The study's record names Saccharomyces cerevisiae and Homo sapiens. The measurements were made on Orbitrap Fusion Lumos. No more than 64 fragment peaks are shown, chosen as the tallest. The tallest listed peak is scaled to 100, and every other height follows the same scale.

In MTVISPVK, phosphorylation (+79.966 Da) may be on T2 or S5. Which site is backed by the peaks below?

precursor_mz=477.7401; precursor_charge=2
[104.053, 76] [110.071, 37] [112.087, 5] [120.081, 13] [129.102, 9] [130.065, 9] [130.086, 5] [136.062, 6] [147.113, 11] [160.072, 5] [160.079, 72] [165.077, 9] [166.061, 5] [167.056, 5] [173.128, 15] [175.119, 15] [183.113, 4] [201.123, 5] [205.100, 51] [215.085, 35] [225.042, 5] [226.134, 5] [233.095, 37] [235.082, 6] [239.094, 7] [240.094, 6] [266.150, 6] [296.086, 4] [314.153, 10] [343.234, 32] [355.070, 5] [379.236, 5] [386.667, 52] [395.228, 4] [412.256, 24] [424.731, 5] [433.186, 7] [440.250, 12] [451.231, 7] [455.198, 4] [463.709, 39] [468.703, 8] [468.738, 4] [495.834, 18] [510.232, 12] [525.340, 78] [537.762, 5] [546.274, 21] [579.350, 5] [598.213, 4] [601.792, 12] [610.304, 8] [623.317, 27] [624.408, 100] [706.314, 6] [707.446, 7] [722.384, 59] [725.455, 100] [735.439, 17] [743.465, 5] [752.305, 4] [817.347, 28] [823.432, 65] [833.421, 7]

There is a fit between b2 at 233.095, y5 at 623.317 and y6 at 722.384 and S5, and none between b2 at 233.095, y5 at 623.317 and y6 at 722.384 and T2. MTVIS(ph)PVK, with S5 as the site.

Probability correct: 99%
Explained peaks:
* 104.053 = immonium M
* 129.102 = y1-H2O
* 130.086 = y1-NH3
* 147.113 = y1
* 173.128 = int. TV-CO
* 183.113 = int. TV-H2O
* 201.123 = int. TV
* 205.100 = a2
* 215.085 = b2-H2O
* 233.095 = b2
* 314.153 = b3-H2O
* 343.234 = y3
* 412.256 = y4-H3PO4
* 468.738 = parent-H2O++
* 510.232 = y4
* 525.340 = y5-H3PO4
* 623.317 = y5
* 624.408 = y6-H3PO4
* 722.384 = y6
* 725.455 = y7-H3PO4
* 823.432 = y7